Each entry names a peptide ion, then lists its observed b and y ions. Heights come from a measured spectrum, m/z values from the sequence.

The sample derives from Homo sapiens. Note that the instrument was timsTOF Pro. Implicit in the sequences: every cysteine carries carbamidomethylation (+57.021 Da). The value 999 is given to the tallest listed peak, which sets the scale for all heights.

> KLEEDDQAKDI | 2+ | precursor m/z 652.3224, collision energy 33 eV
615.2985 : 759 [b5] / 730.3254 : 999 [b6] / 929.4211 : 759 [b8] / 933.4160 : 782 [y8] / 1057.5160 : 505 [b9] / 1062.4586 : 698 [y9]

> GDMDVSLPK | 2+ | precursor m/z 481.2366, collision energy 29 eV
244.1656 : 646 [y2] / 357.2496 : 340 [y3] / 419.1231 : 523 [b4] / 444.2816 : 727 [y4] / 543.3501 : 999 [y5] / 605.2236 : 455 [b6] / 658.3770 : 707 [y6] / 789.4175 : 340 [y7]

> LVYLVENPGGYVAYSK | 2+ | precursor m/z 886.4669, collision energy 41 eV
213.1598 : 407 [b2] / 376.2231 : 519 [b3] / 397.2082 : 465 [y3] / 468.2453 : 500 [y4] / 489.3072 : 999 [b4] / 567.3137 : 292 [y5] / 588.3755 : 446 [b5] / 717.4182 : 353 [b6]
730.3770 : 192 [y6] / 787.3985 : 377 [y7] / 831.4611 : 284 [b7] / 844.4199 : 330 [y8] / 941.4727 : 645 [y9] / 985.5353 : 269 [b9] / 1055.5156 : 365 [y10] / 1184.5582 : 515 [y11]
1283.6266 : 238 [y12] / 1396.7107 : 315 [y13] / 1559.7740 : 158 [y14]

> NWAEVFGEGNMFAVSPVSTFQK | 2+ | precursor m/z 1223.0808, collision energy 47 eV
275.1714 : 340 [y2] / 372.1666 : 596 [b3] / 422.2398 : 511 [y3] / 501.2092 : 999 [b4] / 523.2875 : 551 [y4] / 600.2776 : 607 [b5] / 610.3195 : 818 [y5] / 709.3879 : 494 [y6]
747.3461 : 522 [b6] / 806.4407 : 392 [y7] / 893.4727 : 233 [y8] / 933.4101 : 460 [b8] / 990.4316 : 301 [b9] / 992.5411 : 426 [y9] / 1063.5782 : 482 [y10] / 1341.6871 : 409 [y12]
1453.6205 : 57 [b13] / 1455.7301 : 216 [y13] / 1639.7209 : 216 [b15] / 1698.8156 : 57 [y16]

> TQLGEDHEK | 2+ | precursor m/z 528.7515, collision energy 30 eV
230.1135 : 999 [b2] / 413.2143 : 637 [y3] / 528.2413 : 818 [y4] / 529.2617 : 861 [b5] / 714.3053 : 739 [y6] / 827.3893 : 883 [y7] / 910.3901 : 376 [b8] / 955.4479 : 478 [y8]

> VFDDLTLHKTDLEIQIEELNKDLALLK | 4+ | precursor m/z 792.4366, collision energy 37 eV
247.1441 : 957 [b2] / 444.3181 : 864 [y4] / 471.2400 : 361 [b8^2] / 477.1980 : 609 [b4] / 557.4021 : 64 [y5] / 643.3718 : 64 [y11^2] / 672.4291 : 999 [y6] / 699.9138 : 723 [y12^2]
763.9431 : 602 [y13^2] / 764.3881 : 694 [b13^2] / 800.5240 : 397 [y7] / 914.5670 : 545 [y8] / 1027.6510 : 312 [y9] / 1182.1627 : 829 [y20^2] / 1285.7362 : 376 [y11] / 1398.8203 : 298 [y12]

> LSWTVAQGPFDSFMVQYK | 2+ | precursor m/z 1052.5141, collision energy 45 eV
387.2027 : 840 [b3] / 488.2504 : 777 [b4] / 537.3031 : 301 [y4] / 587.3188 : 999 [b5] / 658.3559 : 690 [b6] / 786.4145 : 666 [b7] / 843.4359 : 856 [b8] / 902.4440 : 721 [y7]
1017.4710 : 587 [y8] / 1087.5571 : 611 [b10] / 1261.5922 : 404 [y10] / 1318.6136 : 729 [y11] / 1517.7094 : 357 [y13]

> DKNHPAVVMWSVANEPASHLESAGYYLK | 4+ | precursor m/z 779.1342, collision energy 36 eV
381.6983 : 683 [b7^2] / 423.2602 : 276 [y3] / 431.2325 : 407 [b8^2] / 465.7320 : 36 [y8^2] / 495.2310 : 233 [b4] / 586.3235 : 269 [y4] / 589.7924 : 505 [b10^2] / 633.3084 : 458 [b11^2]
643.3450 : 332 [y5] / 663.3209 : 276 [b6] / 669.8381 : 430 [y12^2] / 682.8427 : 486 [b12^2] / 718.3612 : 470 [b13^2] / 718.3644 : 320 [y13^2] / 762.3893 : 79 [b7] / 801.4141 : 284 [y7]
839.9039 : 462 [b15^2] / 839.9072 : 999 [y15^2] / 861.4577 : 308 [b8] / 875.4258 : 592 [y16^2] / 924.9600 : 253 [y17^2] / 930.4567 : 205 [y8] / 968.4760 : 391 [y18^2] / 992.4982 : 857 [b9]
1043.5408 : 142 [y9] / 1061.5156 : 118 [y19^2] / 1092.5364 : 190 [b20^2] / 1127.0359 : 450 [y20^2] / 1180.5997 : 51 [y10] / 1265.6095 : 233 [b11] / 1435.7151 : 257 [b13] / 1435.7216 : 249 [y13]

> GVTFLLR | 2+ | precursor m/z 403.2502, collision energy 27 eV
288.2030 : 314 [y2] / 401.2871 : 601 [y3] / 548.3555 : 999 [y4] / 631.3813 : 342 [b6] / 649.4032 : 337 [y5]